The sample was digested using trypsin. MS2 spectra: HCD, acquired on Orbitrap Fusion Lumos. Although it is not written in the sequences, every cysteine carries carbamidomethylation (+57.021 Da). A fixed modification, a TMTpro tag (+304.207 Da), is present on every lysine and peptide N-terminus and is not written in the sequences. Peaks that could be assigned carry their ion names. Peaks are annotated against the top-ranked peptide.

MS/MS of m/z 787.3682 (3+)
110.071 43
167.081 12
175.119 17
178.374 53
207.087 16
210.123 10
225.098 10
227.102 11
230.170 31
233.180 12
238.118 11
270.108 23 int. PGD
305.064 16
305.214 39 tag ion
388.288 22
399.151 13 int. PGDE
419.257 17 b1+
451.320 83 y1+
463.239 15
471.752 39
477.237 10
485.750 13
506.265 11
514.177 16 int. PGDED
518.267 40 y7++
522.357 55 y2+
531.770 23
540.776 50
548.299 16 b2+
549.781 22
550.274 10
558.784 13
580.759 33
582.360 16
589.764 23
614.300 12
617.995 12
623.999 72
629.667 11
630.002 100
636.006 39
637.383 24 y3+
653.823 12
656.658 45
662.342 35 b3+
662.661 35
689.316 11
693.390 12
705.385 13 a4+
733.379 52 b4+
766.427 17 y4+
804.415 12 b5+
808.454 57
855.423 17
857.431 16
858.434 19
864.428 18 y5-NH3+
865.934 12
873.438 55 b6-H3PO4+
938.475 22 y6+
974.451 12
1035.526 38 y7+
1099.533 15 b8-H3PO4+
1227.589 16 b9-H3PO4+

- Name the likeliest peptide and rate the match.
  NENAAS(ph)PEQPGDEDAK [99%]

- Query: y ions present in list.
  y1, y2, y3, y4, y6 and y7.

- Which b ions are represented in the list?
  b1, b2, b3, b4 and b5.